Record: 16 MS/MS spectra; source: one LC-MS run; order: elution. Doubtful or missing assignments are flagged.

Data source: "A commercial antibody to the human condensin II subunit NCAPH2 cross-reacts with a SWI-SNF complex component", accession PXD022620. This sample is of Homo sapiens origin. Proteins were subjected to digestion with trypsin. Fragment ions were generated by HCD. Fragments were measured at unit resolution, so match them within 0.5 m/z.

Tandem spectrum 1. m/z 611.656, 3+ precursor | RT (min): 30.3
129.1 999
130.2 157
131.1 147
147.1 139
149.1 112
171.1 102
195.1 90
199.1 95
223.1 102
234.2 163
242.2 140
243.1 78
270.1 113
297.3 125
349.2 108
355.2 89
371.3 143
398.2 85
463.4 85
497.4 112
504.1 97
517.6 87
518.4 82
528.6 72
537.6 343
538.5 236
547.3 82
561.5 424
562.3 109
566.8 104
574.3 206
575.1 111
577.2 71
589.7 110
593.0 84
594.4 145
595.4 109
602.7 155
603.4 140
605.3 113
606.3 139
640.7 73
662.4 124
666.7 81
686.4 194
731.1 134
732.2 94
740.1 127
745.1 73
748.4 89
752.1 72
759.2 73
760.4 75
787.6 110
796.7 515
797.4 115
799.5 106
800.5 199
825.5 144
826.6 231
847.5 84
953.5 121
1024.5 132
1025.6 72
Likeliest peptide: LKLEQIDGHIAEHN(deam)SK
Certainty: confident, 98%
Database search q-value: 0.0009 | Taxon: Homo sapiens | Order taken from the database: L1-K2, E4-D7, G8-H9, A11-H13
Peak identities:
147.1,y1
234.2,y2
349.2,y3
686.4,y6
799.5,y7
497.4,y9^2
740.1,y13^2
796.7,y14^2
242.2,b2
355.2,b3
800.5,b14^2
129.1,y1-18
594.4,b5-18
574.3,b10^2 or y15^3

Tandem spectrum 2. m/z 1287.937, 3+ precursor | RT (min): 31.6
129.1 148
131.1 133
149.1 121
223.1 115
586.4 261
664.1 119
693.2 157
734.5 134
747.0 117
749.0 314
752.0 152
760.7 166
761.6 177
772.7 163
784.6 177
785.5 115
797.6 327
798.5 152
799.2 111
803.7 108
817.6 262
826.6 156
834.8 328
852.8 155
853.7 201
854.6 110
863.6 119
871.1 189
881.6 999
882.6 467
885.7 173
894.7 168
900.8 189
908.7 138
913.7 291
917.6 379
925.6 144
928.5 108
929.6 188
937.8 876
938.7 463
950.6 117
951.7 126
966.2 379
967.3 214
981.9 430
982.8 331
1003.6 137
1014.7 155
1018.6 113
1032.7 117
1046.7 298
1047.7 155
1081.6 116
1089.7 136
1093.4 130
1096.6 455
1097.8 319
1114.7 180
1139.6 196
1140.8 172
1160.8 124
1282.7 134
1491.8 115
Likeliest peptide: NRPGLSYHYAHSHLAEEEGEDKEDSQPPTPVSQR via the M+1 peak
Certainty: fairly confident, 90%
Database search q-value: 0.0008 | Taxon: Homo sapiens | Order taken from the database: N1-H8, Y9-L14, A15-E16, G19-E20, D21-D24, P28-T29, P30-R34
Peak identities:
586.4,y5
784.6,y7
881.6,y8
1096.6,y10
885.7,y16^2
1014.7,y18^2
1114.7,y20^2
925.6,b8
817.6,b14^2
917.6,b16^2
981.9,b17^2
1046.7,b18^2
1139.6,b20^2
951.7,b25^3
785.5,y7 iso1
882.6,y8 iso1
1097.8,y10 iso1

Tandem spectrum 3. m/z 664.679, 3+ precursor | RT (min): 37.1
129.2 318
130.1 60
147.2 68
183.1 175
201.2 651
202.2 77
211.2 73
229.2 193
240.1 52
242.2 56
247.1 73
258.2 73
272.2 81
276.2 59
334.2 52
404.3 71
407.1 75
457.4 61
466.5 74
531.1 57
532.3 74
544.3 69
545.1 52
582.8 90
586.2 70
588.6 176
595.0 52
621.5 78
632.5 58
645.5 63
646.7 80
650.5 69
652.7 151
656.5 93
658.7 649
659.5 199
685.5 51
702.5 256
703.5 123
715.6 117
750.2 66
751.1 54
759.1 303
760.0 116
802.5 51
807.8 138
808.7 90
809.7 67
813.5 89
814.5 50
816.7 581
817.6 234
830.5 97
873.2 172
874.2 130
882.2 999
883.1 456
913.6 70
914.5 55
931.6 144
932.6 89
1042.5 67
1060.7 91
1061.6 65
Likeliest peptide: EVMDSLKQETQGLQKEK via the M+1 peak
Certainty: confident, 99%
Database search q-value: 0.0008 | Taxon: Homo sapiens | Order taken from the database: E1-V2, L6-K7, Q8-T10, G12-L13
Peak identities:
147.2,y1
276.2,y2
404.3,y3
532.3,y4
702.5,y6
830.5,y7
595.0,y10^2
715.6,y12^2
759.1,y13^2
816.7,y14^2
882.2,y15^2
588.6,y15^3
229.2,b2
129.2,y1-18
258.2,y2-18
685.5,y6-17
813.5,y7-17
873.2,y15-18^2
211.2,b2-18
544.3,b5-18
201.2,a2
931.6,y8 or y16^2
1060.7,y9 or b9
703.5,y6 iso1
814.5,y7-17 iso1

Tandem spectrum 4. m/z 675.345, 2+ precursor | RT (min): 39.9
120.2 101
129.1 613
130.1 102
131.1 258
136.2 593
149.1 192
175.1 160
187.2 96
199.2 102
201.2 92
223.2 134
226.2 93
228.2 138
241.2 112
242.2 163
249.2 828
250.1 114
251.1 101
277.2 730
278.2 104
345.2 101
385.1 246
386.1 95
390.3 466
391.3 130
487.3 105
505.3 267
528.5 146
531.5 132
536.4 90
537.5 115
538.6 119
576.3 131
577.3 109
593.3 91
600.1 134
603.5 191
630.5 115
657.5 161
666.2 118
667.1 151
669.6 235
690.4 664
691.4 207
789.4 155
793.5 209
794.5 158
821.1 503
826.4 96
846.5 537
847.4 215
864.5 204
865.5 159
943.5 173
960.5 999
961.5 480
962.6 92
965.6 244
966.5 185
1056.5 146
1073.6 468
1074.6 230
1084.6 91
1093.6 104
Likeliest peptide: YLINGVNAN(deam)NTR
Certainty: tentative, 55%
Competing matches: YLINGVNANN(deam)TR, tentative, 40%
Taxon: Homo sapiens
Peak identities (first sequence):
175.1,y1
505.3,y4
576.3,y5
690.4,y6
789.4,y7
846.5,y8
960.5,y9
1073.6,y10
537.5,y10^2
277.2,b2
249.2,a2
390.3,y3 or b3
487.3,b4-17 or y4-18
943.5,b9-17 or y9-17
1056.5,b10-18 or y10-17
691.4,y6 iso1
847.4,y8 iso1
961.5,y9 iso1

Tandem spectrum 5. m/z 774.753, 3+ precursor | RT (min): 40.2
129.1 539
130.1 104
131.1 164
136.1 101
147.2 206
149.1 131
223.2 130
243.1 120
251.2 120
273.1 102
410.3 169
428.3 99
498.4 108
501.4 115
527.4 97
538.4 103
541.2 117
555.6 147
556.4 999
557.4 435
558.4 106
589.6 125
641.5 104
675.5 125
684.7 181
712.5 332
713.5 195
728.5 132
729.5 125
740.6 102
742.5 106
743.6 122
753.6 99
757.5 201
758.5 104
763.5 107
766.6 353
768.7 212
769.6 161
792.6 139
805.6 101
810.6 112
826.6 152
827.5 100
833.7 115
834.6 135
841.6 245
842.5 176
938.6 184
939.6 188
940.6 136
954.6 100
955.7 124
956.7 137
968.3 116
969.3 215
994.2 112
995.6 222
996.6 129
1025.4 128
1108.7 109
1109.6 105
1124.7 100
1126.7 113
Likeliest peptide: GSQIGREPIGLSGDLEGVPPSKK via the M+1 peak
Certainty: confident, 98%
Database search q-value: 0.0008 | Taxon: Homo sapiens | Order taken from the database: G1-Q3, I4-E7, P8-I9, G13-D14, G17-V18, P19-K22
Peak identities:
147.2,y1
556.4,y5
712.5,y7
841.6,y8
954.6,y9
1126.7,y11
1025.4,y20^2
273.1,b3
728.5,b7
938.6,b9
995.6,b10
498.4,b10^2
1108.7,b11
684.7,b14^2
805.6,b16^2
129.1,y1-18
538.4,y5-18
675.5,b14-18^2
768.7,p-18^3
557.4,y5 iso1
713.5,y7 iso1
996.6,b10 iso1

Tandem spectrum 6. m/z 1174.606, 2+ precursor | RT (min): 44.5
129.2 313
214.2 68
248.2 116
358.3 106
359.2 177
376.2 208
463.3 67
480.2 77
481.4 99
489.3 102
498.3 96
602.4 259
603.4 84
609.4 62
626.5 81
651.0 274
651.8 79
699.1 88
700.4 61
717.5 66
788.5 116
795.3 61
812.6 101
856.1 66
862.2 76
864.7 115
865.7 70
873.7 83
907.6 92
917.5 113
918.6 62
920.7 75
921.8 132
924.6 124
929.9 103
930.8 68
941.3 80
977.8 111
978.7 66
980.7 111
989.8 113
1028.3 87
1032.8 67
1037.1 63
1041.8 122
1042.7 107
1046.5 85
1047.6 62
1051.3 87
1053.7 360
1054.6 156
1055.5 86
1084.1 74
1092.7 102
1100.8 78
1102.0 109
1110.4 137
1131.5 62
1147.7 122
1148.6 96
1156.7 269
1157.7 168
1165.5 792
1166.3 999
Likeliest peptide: QLKQQWEMKTEEADLLQTK via the M+1 peak
Certainty: confident, 99%
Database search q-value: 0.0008 | Taxon: Homo sapiens | Order taken from the database: K3-Q4, E7-K9, T18-K19
Peak identities:
248.2,y2
376.2,y3
489.3,y4
602.4,y5
717.5,y6
788.5,y7
917.5,y8
1046.5,y9
1147.7,y10
1053.7,y17^2
1110.4,y18^2
498.3,b4
626.5,b5
812.6,b6
129.2,y1-18
358.3,y3-18
359.2,y3-17
700.4,y6-17
480.2,b4-18
481.4,b4-17
609.4,b5-17
795.3,b6-17
214.2,a2
1165.5,p-18^2
603.4,y5 iso1
918.6,y8 iso1
1047.6,y9 iso1
1148.6,y10 iso1

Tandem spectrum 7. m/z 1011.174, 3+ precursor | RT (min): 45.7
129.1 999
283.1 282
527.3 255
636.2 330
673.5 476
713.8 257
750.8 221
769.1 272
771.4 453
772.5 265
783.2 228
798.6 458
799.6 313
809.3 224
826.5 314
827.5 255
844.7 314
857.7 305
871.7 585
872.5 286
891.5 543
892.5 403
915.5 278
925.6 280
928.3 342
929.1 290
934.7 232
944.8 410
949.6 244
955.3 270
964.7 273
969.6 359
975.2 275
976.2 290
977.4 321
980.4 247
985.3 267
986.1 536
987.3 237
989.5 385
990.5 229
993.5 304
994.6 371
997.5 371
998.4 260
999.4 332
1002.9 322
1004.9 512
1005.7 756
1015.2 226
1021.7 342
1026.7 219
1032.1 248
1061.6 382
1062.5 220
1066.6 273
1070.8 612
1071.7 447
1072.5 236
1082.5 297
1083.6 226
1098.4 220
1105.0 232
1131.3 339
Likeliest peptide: RNSQWVPTLPNSSHHLDAVPCSTTINR via the M+1 peak
Certainty: leaning, 80%
Competing matches: RNSQWVPTLPN[+0.9840]SSHHLDAVPCSTTINR, doubtful, 5%
Taxon: Homo sapiens
Peak identities (first sequence):
891.5,y8
1061.6,y10
713.8,y13^2
975.2,y18^2
771.4,b6
969.6,b8
871.7,b15^2
928.3,b16^2
1070.8,b19^2
129.1,a1
1082.5,b9 or y20^2
1004.9,p-18^3
772.5,b6 iso1
1062.5,y10 iso1

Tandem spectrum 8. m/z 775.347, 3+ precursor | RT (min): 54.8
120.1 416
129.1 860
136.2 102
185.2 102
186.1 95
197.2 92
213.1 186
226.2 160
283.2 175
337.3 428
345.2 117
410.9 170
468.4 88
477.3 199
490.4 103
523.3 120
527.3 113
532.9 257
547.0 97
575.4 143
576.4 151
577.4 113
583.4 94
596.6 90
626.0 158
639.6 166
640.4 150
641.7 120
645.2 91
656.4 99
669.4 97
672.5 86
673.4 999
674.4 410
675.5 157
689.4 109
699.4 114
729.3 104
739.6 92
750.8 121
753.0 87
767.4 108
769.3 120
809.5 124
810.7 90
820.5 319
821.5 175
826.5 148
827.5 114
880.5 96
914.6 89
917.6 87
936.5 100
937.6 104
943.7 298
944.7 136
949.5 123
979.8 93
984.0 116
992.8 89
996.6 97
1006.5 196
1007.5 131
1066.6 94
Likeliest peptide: GAPDPRVDDDS(ph)LGEFPVTNSR
Certainty: leaning, 70%
Peak identities:
477.3,y4
576.4,y5
673.4,y6
337.3,y6^2
820.5,y7
410.9,y7^2
949.5,y8
1006.5,y9
992.8,y17^2
129.1,b2
226.2,b3
753.0,b14^2
656.4,y6-17
767.4,y14-98^2
639.6,b13-98^2
1066.6,b20-18^2
120.1,immonium F
674.4,y6 iso1
821.5,y7 iso1
1007.5,y9 iso1

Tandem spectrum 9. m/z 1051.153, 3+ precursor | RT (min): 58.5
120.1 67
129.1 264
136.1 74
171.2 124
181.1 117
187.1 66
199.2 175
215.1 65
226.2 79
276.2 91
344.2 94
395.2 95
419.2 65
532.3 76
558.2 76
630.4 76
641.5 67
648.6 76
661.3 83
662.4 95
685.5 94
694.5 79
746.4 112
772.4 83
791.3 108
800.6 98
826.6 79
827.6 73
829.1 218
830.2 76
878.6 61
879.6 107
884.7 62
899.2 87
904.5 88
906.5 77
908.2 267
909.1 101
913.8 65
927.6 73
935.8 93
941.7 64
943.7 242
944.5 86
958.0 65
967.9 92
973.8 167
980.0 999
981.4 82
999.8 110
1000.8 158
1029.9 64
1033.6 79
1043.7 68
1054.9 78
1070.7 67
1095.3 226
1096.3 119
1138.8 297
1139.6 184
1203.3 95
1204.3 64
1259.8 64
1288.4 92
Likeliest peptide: VDPTYGLESSCIAGTGPDEPEKLEGAEEEK via the M+1 peak
Certainty: fairly confident, 90%
Taxon: Homo sapiens
Peak identities:
276.2,y2
662.4,y6
791.3,y7
904.5,y8
694.5,y12^2
800.6,y14^2
829.1,y15^2
879.6,y16^2
908.2,y17^2
943.7,y18^2
1095.3,y21^2
1138.8,y22^2
1203.3,y23^2
1259.8,y24^2
1288.4,y25^2
215.1,b2
746.4,b7
129.1,y1-18
395.2,b4-18
558.2,b5-18
187.1,a2
136.1,immonium Y

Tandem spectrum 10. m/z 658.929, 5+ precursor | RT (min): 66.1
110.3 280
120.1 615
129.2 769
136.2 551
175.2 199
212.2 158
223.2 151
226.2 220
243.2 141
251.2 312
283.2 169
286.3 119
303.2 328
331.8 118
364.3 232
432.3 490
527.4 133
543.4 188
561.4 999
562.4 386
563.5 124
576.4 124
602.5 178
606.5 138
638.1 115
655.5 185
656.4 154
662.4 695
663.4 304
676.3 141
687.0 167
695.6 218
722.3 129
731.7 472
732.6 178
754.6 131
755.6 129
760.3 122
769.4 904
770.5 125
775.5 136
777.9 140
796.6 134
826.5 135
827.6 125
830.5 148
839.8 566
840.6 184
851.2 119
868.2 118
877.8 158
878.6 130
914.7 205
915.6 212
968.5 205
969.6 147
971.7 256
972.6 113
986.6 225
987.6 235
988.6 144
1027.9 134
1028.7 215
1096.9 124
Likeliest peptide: ADNKFNKEQQN(deam)AFYEILHLPNLTEEQR
Certainty: doubtful, 35%
Competing matches: ADNKFN(deam)KEQQNAFYEILHLPNLTEEQR, doubtful, 20%; ADNKFNKEQQ(deam)NAFYEILHLPNLTEEQR, doubtful, 15%; ADNKFNKEQ(deam)QNAFYEILHLPNLTEEQR, doubtful, 15%
Peak identities (first sequence):
175.2,y1
303.2,y2
432.3,y3
561.4,y4
662.4,y5
331.8,y5^2
775.5,y6
986.6,y8
796.6,y13^2
576.4,b5
602.5,b10^2
695.6,b12^2
971.7,b16^2
1096.9,b18^2
731.7,b18^3
839.8,b21^3
286.3,y2-17
543.4,y4-18
968.5,y8-18
283.2,b3-18
655.5,p-18^5
110.3,immonium H
120.1,immonium F
136.2,immonium Y
562.4,y4 iso1
663.4,y5 iso1
969.6,y8-18 iso1

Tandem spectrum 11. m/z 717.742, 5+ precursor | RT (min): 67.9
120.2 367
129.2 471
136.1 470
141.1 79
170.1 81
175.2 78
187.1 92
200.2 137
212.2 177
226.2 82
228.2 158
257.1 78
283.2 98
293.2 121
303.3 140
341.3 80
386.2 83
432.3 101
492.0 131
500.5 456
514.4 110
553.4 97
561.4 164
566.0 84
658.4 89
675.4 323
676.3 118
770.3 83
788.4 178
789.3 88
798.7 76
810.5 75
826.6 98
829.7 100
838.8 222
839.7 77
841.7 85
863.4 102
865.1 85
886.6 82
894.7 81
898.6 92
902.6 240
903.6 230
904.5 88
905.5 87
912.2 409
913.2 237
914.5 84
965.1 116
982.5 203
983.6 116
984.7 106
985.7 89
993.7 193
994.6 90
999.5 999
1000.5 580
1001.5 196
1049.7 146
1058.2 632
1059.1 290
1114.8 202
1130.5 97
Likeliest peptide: ADAQQN(deam)KFNKDQQSAFYEILNMPNLNEEQR
Certainty: doubtful, 35%
Competing matches: ADAQQNKFN(deam)KDQQSAFYEILNMPNLNEEQR, doubtful, 20%; ADAQQNKFNKDQQ(deam)SAFYEILNMPNLNEEQR, doubtful, 15%; ADAQQNKFNKDQ(deam)QSAFYEILNMPNLNEEQR, doubtful, 15%
Taxon: Staphylococcus aureus
Peak identities (first sequence):
175.2,y1
303.3,y2
432.3,y3
561.4,y4
675.4,y5
788.4,y6
902.6,y7
999.5,y8
500.5,y8^2
1130.5,y9
566.0,y9^2
187.1,b2
386.2,b4
514.4,b5
838.8,b15^2
912.2,b16^2
993.7,b17^2
1058.2,b18^2
1114.8,b19^2
658.4,y5-17
886.6,b8-18
829.7,b15-18^2
120.2,immonium F
136.1,immonium Y
676.3,y5 iso1
789.3,y6 iso1
1000.5,y8 iso1

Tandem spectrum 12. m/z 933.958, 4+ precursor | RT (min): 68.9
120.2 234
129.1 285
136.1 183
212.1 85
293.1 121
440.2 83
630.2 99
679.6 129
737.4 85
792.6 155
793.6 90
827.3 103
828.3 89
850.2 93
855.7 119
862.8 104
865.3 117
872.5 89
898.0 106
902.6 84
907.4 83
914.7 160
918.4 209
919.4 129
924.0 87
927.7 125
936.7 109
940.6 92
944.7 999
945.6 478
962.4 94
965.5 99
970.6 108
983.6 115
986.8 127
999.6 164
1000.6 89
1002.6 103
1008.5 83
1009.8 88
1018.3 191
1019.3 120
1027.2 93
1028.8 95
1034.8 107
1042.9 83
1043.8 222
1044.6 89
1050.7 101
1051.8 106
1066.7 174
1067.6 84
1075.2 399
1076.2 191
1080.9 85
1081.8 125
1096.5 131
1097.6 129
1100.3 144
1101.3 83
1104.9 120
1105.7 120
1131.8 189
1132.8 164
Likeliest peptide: FNKDQQSAFYEILNM(ox)PNLNEEQRN(deam)GFIQSLK
Certainty: tentative, 60%
Peak identities:
792.6,y7
907.4,y8
944.7,y16^2
1018.3,y17^2
1075.2,y18^2
1131.8,y19^2
1066.7,b9
850.2,b14^2
129.1,y1-18
120.2,immonium F
136.1,immonium Y
793.6,y7 iso1
1067.6,b9 iso1

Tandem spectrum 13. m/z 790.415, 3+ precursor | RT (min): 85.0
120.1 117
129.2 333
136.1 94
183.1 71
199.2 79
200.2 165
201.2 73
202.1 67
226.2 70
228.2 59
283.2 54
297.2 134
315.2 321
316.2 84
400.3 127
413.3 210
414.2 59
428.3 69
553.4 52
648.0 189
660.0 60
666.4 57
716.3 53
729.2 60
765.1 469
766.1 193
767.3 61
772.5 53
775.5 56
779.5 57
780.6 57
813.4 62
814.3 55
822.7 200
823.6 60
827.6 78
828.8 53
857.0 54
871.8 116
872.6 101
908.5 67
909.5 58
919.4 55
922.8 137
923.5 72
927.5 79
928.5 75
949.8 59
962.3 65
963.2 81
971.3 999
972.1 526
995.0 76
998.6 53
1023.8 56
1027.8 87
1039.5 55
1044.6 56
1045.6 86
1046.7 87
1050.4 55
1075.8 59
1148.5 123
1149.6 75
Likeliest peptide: LSNLPTVDPIAVCHELYNTIR via the M+1 peak
Certainty: fairly confident, 90%
Taxon: Homo sapiens
Peak identities:
666.4,y5
779.5,y6
908.5,y7
1045.6,y8
1148.5,y9
660.0,y11^2
716.3,y12^2
765.1,y13^2
822.7,y14^2
871.8,y15^2
922.8,y16^2
971.3,y17^2
648.0,y17^3
1027.8,y18^2
315.2,b3
428.3,b4
183.1,b2-18
297.2,b3-18
919.4,b9-18
400.3,a4
136.1,immonium Y
1149.6,y9 iso1

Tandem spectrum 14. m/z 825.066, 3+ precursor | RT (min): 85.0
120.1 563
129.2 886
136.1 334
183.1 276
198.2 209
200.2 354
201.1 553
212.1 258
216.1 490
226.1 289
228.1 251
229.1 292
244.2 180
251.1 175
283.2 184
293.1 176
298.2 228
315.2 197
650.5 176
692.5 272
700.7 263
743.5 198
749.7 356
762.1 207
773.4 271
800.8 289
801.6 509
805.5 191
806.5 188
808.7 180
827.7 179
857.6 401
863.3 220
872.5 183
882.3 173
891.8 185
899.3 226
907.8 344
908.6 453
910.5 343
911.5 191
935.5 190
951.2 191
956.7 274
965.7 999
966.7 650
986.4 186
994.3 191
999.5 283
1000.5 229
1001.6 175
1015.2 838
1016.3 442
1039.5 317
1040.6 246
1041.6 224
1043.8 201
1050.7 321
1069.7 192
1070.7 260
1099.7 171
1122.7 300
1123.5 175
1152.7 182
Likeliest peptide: EVSQVDTICECLLEHEEQVLR via the M+1 peak
Certainty: fairly confident, 90%
Taxon: Homo sapiens
Peak identities:
773.4,y6
910.5,y7
1039.5,y8
1152.7,y9
749.7,y12^2
800.8,y13^2
857.6,y14^2
907.8,y15^2
965.7,y16^2
1015.2,y17^2
1122.7,y19^2
229.1,b2
872.5,b8
1043.8,b18^2
298.2,b3-18
201.1,a2
911.5,y7 iso1
1040.6,y8 iso1

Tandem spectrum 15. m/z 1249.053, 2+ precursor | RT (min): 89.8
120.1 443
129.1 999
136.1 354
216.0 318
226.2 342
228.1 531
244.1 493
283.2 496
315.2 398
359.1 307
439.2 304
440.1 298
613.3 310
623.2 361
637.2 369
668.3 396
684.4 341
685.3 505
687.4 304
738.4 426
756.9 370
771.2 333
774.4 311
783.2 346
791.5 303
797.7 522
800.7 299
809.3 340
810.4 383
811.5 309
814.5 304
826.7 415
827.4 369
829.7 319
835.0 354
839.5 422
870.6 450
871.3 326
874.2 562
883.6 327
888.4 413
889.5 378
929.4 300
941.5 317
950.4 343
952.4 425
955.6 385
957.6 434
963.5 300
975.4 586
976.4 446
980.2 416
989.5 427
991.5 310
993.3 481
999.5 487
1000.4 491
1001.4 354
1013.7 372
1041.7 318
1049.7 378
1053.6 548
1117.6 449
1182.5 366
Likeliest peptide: NTGDADQWCPLLETLTDAEM[+15.9949]EK via the M+1 peak
Certainty: fairly confident, 90%
Taxon: Homo sapiens
Peak identities:
623.2,y5
738.4,y6
839.5,y7
952.4,y8
1053.6,y9
1182.5,y10
888.4,b8
991.5,b9
685.3,b7-17

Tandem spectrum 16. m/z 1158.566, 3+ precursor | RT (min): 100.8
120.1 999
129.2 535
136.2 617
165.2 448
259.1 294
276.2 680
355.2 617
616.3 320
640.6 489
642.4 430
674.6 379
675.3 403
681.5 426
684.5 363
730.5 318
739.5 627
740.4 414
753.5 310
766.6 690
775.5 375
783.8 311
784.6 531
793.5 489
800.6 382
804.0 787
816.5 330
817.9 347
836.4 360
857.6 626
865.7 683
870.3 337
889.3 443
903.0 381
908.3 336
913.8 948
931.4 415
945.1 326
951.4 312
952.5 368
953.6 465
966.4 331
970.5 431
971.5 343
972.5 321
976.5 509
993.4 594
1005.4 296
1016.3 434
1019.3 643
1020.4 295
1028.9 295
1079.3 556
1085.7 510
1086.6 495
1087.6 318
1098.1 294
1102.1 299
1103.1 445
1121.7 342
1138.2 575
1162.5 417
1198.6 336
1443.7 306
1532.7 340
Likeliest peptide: FQSSAVM[+15.9949]ALQEASEAYLVGLFEDTN[+0.9840]LCAIHAK
Certainty: leaning, 80%
Peak identities:
355.2,y3
642.4,y6
870.3,y8
1532.7,y14
1098.1,y20^2
952.5,y26^3
276.2,b2
951.4,b9
865.7,b16^2
129.2,y1-18
259.1,b2-17
120.1,immonium F
136.2,immonium Y